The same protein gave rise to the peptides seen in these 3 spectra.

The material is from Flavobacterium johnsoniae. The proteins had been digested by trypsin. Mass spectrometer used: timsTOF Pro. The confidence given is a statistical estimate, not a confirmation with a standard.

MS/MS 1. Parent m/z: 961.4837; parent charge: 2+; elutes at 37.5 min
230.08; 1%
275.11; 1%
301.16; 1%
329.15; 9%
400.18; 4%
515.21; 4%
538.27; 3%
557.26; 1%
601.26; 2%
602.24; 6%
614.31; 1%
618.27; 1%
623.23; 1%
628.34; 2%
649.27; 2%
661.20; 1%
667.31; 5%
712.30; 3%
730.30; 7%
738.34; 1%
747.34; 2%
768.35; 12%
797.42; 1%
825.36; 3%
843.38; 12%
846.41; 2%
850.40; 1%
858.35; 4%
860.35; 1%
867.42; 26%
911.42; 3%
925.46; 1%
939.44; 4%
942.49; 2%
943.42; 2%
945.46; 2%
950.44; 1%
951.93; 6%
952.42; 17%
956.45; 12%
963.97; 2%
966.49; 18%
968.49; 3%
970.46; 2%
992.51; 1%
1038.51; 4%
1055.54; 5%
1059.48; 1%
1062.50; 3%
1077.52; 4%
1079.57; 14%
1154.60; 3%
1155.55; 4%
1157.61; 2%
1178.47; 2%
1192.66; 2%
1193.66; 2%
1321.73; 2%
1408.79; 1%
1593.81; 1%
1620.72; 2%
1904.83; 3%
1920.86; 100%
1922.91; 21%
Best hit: NDVADSQILVVTENGYGK
Certainty: confident
Also possible: none found
Explained peaks:
230.08; 1% (unknown)
275.11; 1% (unknown)
301.16; 1% (a3)
329.15; 9% (b3)
400.18; 4% (b4)
515.21; 4% (b5)
538.27; 3% (y5)
557.26; 1% (unknown)
601.26; 2% (unknown)
602.24; 6% (b6)
614.31; 1% (unknown)
618.27; 1% (unknown)
623.23; 1% (unknown)
628.34; 2% (unknown)
649.27; 2% (unknown)
661.20; 1% (unknown)
667.31; 5% (y6)
712.30; 3% (b7-18)
730.30; 7% (b7)
738.34; 1% (unknown)
747.34; 2% (unknown)
768.35; 12% (y7)
797.42; 1% (y15^2+)
825.36; 3% (unknown)
843.38; 12% (b8)
846.41; 2% (unknown)
850.40; 1% (y8-17)
858.35; 4% (unknown)
860.35; 1% (unknown)
867.42; 26% (y8)
911.42; 3% (unknown)
925.46; 1% (unknown)
939.44; 4% (b9-17)
942.49; 2% (unknown)
943.42; 2% (unknown)
945.46; 2% (unknown)
950.44; 1% (unknown)
951.93; 6% (unknown)
952.42; 17% (unknown)
956.45; 12% (unknown)
963.97; 2% (unknown)
966.49; 18% (y9)
968.49; 3% (unknown)
970.46; 2% (unknown)
992.51; 1% (unknown)
1038.51; 4% (b10-17)
1055.54; 5% (b10)
1059.48; 1% (unknown)
1062.50; 3% (unknown)
1077.52; 4% (unknown)
1079.57; 14% (y10)
1154.60; 3% (b11)
1155.55; 4% (unknown)
1157.61; 2% (unknown)
1178.47; 2% (unknown)
1192.66; 2% (y11)
1193.66; 2% (y11 M+1)
1321.73; 2% (unknown)
1408.79; 1% (unknown)
1593.81; 1% (y15)
1620.72; 2% (unknown)
1904.83; 3% (unknown)
1920.86; 100% (unknown)
1922.91; 21% (unknown)

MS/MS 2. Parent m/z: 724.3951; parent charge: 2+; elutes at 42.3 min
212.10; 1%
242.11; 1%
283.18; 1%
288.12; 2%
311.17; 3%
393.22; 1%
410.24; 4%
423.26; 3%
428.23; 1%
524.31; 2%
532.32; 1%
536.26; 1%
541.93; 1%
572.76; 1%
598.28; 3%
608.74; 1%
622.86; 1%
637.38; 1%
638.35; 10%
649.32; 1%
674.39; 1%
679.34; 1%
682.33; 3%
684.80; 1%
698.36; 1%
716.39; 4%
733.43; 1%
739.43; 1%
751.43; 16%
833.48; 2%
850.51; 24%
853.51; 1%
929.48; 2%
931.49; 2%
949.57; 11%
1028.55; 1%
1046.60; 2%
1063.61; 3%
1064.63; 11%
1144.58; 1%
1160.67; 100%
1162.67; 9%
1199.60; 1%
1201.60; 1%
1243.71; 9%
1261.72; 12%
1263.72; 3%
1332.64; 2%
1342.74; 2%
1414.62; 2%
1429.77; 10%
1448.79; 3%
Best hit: DATPNVVLNTLYK
Certainty: confident
Also possible: none found
Explained peaks:
212.10; 1% (int. PN)
242.11; 1% (unknown)
283.18; 1% (unknown)
288.12; 2% (b3)
311.17; 3% (int. PNV)
393.22; 1% (unknown)
410.24; 4% (unknown)
423.26; 3% (y3)
428.23; 1% (unknown)
524.31; 2% (y4)
532.32; 1% (y9^2+)
536.26; 1% (unknown)
541.93; 1% (unknown)
572.76; 1% (unknown)
598.28; 3% (b6)
608.74; 1% (unknown)
622.86; 1% (unknown)
637.38; 1% (unknown)
638.35; 10% (y5)
649.32; 1% (unknown)
674.39; 1% (unknown)
679.34; 1% (b7-18)
682.33; 3% (unknown)
684.80; 1% (unknown)
698.36; 1% (unknown)
716.39; 4% (unknown)
733.43; 1% (y6-18)
739.43; 1% (unknown)
751.43; 16% (y6)
833.48; 2% (y7-17)
850.51; 24% (y7)
853.51; 1% (unknown)
929.48; 2% (unknown)
931.49; 2% (unknown)
949.57; 11% (y8)
1028.55; 1% (unknown)
1046.60; 2% (unknown)
1063.61; 3% (y9)
1064.63; 11% (unknown)
1144.58; 1% (unknown)
1160.67; 100% (y10)
1162.67; 9% (unknown)
1199.60; 1% (unknown)
1201.60; 1% (unknown)
1243.71; 9% (y11-18)
1261.72; 12% (y11)
1263.72; 3% (unknown)
1332.64; 2% (unknown)
1342.74; 2% (unknown)
1414.62; 2% (unknown)
1429.77; 10% (unknown)
1448.79; 3% (unknown)

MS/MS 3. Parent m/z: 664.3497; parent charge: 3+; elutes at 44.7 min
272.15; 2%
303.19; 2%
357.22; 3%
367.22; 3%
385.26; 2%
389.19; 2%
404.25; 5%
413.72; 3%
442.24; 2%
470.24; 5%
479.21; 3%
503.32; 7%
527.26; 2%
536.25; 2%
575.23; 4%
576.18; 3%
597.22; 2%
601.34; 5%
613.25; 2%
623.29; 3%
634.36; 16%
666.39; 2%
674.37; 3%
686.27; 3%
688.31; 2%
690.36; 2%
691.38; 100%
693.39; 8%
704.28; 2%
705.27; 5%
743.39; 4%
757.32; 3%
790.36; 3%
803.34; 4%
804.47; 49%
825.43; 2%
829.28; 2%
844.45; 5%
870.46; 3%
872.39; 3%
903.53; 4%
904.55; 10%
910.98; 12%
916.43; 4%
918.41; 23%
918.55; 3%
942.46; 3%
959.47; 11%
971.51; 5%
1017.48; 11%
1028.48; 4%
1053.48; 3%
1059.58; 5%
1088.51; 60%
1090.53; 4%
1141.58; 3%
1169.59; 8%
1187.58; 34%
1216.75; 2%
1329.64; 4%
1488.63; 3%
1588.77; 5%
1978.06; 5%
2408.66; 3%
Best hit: GITLKDDTDEVIGMVTVGK
Certainty: confident
Also possible: none found
Explained peaks:
272.15; 2% (unknown)
303.19; 2% (unknown)
357.22; 3% (unknown)
367.22; 3% (unknown)
385.26; 2% (unknown)
389.19; 2% (unknown)
404.25; 5% (y4)
413.72; 3% (b8-18^2+)
442.24; 2% (unknown)
470.24; 5% (unknown)
479.21; 3% (unknown)
503.32; 7% (y5)
527.26; 2% (unknown)
536.25; 2% (b10-17^2+)
575.23; 4% (unknown)
576.18; 3% (unknown)
597.22; 2% (unknown)
601.34; 5% (unknown)
613.25; 2% (unknown)
623.29; 3% (unknown)
634.36; 16% (y6)
666.39; 2% (unknown)
674.37; 3% (y7-17)
686.27; 3% (unknown)
688.31; 2% (unknown)
690.36; 2% (unknown)
691.38; 100% (y7)
693.39; 8% (unknown)
704.28; 2% (unknown)
705.27; 5% (unknown)
743.39; 4% (b7)
757.32; 3% (unknown)
790.36; 3% (unknown)
803.34; 4% (unknown)
804.47; 49% (y8)
825.43; 2% (unknown)
829.28; 2% (unknown)
844.45; 5% (b8)
870.46; 3% (unknown)
872.39; 3% (unknown)
903.53; 4% (y9)
904.55; 10% (unknown)
910.98; 12% (y17^2+)
916.43; 4% (unknown)
918.41; 23% (unknown)
918.55; 3% (unknown)
942.46; 3% (b9-17)
959.47; 11% (b9)
971.51; 5% (unknown)
1017.48; 11% (unknown)
1028.48; 4% (unknown)
1053.48; 3% (unknown)
1059.58; 5% (unknown)
1088.51; 60% (b10)
1090.53; 4% (unknown)
1141.58; 3% (unknown)
1169.59; 8% (unknown)
1187.58; 34% (b11)
1216.75; 2% (unknown)
1329.64; 4% (unknown)
1488.63; 3% (unknown)
1588.77; 5% (y15-18)
1978.06; 5% (unknown)
2408.66; 3% (unknown)

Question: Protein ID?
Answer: DNA gyrase subunit A (gyrA, A0A1J7BSC7).

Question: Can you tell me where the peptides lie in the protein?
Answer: DATPNVVLNTLYK (307-319), GITLKDDTDEVIGMVTVGK (691-709), NDVADSQILVVTENGYGK (710-727).

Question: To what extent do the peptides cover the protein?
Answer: Coverage 6% (50/880 residues).